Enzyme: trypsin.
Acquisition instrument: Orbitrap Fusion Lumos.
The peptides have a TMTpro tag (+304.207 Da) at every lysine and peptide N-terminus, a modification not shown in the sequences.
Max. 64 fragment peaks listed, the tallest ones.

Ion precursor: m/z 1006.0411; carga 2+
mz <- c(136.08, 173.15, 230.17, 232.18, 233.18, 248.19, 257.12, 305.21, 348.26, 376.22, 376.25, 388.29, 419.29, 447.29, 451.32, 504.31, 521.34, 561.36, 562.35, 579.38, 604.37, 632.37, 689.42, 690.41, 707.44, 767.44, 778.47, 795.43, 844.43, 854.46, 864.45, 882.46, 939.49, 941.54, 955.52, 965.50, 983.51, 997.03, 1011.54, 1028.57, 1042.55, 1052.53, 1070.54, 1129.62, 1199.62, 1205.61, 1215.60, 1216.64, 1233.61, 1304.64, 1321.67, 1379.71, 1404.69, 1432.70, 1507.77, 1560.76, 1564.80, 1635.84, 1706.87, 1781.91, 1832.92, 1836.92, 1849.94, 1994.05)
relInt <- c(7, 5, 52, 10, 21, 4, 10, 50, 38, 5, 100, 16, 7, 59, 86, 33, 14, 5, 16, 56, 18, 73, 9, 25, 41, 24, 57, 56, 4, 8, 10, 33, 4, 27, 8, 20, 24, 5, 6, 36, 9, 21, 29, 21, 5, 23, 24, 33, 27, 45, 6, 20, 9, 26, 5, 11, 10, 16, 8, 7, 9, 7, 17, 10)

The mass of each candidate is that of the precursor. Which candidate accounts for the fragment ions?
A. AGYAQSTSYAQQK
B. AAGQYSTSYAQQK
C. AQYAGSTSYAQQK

Chosen: B (AAGQYSTSYAQQK).

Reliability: very high, 99%
Ion assignments: y1 = 451.32, y2 = 579.38, y3 = 707.44, y4 = 778.47, y5 = 941.54, y6 = 1028.57, y7 = 1129.62, y8 = 1216.64, y9 = 1379.71, y10 = 1507.77, y11 = 1564.80, y12 = 1635.84, b1 = 376.25, b2 = 447.29, b3 = 504.31, b4 = 632.37, b5 = 795.43, b6 = 882.46, b7 = 983.51, b8 = 1070.54, b9 = 1233.61, b10 = 1304.64, b11 = 1432.70, b12 = 1560.76, y2-H2O = 561.36, y2-NH3 = 562.35, y3-H2O = 689.42, y3-NH3 = 690.41, y6-NH3 = 1011.54, y8-NH3 = 1199.62, b6-H2O = 864.45, b7-H2O = 965.50, b8-H2O = 1052.53, b9-H2O = 1215.60, a1 = 348.26, a2 = 419.29, a4 = 604.37, a5 = 767.44, a7 = 955.52, a8 = 1042.55, a9 = 1205.61, prec-H2O(2+) = 997.03, int. QQ = 257.12, immonium Y = 136.08, intact tag = 305.21